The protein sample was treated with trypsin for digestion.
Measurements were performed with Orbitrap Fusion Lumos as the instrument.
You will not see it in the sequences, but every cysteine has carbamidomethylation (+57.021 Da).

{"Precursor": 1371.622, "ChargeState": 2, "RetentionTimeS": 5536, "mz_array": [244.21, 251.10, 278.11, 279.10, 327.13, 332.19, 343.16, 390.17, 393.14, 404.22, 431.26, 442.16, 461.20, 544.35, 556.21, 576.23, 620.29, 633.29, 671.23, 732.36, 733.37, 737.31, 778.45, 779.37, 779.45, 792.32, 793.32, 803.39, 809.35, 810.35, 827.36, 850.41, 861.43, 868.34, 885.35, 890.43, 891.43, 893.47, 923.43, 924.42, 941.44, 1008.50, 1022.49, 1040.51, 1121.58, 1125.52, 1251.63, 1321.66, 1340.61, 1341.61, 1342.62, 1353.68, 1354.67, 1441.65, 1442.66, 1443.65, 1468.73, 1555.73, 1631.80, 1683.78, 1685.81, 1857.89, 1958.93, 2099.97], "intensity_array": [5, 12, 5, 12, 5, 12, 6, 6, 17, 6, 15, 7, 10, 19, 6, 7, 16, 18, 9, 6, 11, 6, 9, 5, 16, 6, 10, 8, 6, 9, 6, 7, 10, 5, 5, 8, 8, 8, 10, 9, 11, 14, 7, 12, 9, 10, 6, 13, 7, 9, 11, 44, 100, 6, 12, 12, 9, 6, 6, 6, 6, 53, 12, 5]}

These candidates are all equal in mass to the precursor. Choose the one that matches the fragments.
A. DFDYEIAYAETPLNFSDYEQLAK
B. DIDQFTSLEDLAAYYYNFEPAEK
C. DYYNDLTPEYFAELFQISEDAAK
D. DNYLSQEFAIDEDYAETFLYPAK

C fits best. The b and y ions that match come to 0 for A, 0 for B, 16 for C and 1 for D.

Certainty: 0.99
Interpreted peaks:
1857.89,y16
393.14,internal YND
620.29,y6
1008.50,y9
1321.66,y12
251.10,a2
279.10,b2
1958.93,y17
733.37,y7
861.43,y8
671.23,b5
1468.73,y13
1121.58,y10
442.16,b3
737.31,internal PEYFAE
343.16,internal NDL
404.22,y4
556.21,b4
390.17,internal PEY
1631.80,y14
868.34,b7-NH3
885.35,b7